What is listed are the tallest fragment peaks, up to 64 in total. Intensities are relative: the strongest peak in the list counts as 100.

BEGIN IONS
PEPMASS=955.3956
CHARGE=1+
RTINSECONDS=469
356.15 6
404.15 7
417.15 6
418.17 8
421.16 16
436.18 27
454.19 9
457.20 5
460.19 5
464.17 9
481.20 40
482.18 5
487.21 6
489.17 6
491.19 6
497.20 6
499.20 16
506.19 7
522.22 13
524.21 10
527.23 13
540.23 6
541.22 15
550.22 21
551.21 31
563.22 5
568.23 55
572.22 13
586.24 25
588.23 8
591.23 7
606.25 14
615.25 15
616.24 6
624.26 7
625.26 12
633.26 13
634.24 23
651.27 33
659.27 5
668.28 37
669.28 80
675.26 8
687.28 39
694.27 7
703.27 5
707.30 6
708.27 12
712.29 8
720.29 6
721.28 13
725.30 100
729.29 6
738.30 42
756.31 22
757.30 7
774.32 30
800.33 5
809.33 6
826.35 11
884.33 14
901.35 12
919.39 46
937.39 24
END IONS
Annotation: 725.30 y7, 669.28 b7-H2O, 568.23 b6-H2O, 481.20 b5-H2O, 687.28 b7, 668.28 y6, 774.32 b8, 586.24 b6, 937.39 precursor-H2O, 756.31 b8-H2O, 499.20 b5, 708.27 y7-NH3, 826.35 y8, 757.30 b8-NH3, 356.15 GPNS internal, 707.30 y7-H2O, 809.33 y8-NH3, 487.21 PNSTS internal, 482.18 b5-NH3, 457.20 y4
Sequence: ETGPNSTSY
Estimated confidence: very strong
Modifications: none
Chemical formula: C39H58N10O18
Precursor mass error: -5.0 ppm
Intensity explained: 49%
Bond coverage: 7 of 8
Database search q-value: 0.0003
Measured neutral mass: 954.388 Da

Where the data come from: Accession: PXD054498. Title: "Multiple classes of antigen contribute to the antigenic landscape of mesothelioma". Sample from Homo sapiens. No protease was added before measurement. Analysis was carried out on Bruker Daltonics timsTOF series.